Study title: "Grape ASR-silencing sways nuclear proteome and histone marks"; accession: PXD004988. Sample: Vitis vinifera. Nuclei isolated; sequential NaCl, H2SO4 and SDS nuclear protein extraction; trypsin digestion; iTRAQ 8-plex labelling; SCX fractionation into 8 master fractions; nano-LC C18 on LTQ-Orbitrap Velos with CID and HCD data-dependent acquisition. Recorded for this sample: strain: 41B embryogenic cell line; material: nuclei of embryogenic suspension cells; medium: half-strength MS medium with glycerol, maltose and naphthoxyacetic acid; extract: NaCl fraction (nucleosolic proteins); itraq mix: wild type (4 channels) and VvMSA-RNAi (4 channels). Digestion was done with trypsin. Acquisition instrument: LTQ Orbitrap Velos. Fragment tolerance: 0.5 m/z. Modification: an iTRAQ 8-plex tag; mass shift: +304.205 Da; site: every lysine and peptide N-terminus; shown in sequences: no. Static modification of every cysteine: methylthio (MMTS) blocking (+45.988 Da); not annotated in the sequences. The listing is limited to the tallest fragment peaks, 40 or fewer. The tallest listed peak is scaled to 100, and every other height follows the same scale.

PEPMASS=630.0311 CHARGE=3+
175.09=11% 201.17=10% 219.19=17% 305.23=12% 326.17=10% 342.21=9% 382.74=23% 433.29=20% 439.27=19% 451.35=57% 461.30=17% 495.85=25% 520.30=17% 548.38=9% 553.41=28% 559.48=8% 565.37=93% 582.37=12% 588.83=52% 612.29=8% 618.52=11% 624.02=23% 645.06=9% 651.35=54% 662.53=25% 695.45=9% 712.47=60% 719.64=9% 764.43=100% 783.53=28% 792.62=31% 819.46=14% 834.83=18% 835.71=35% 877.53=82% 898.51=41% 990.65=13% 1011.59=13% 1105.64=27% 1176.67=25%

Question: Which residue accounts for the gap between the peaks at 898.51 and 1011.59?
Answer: The spacing of 113.08 matches leucine or isoleucine (L/I), whose residue mass is 113.08.

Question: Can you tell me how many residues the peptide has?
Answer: It has 11 residues.

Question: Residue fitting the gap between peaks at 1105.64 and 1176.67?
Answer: The separation is 71.03, consistent with alanine (A) at residue mass 71.04.

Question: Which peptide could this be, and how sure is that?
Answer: QSMLLLDAFNK (99%)

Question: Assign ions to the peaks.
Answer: 326.17 is b3 2+; 382.74 is b4 2+; 433.29 is b1; 439.27 is b5 2+; 451.35 is y1; 495.85 is b6 2+; 520.30 is b2; 548.38 is y2-NH3; 553.41 is b7 2+; 565.37 is y2; 588.83 is b8 2+; 624.02 is precursor-H2O 3+; 651.35 is b3; 662.53 is b9 2+; 695.45 is y3-NH3; 712.47 is y3; 719.64 is b10 2+ or y10-H2O 2+; 764.43 is b4; 783.53 is y4; 877.53 is b5; 898.51 is y5; 990.65 is b6; 1011.59 is y6; 1105.64 is b7; 1176.67 is b8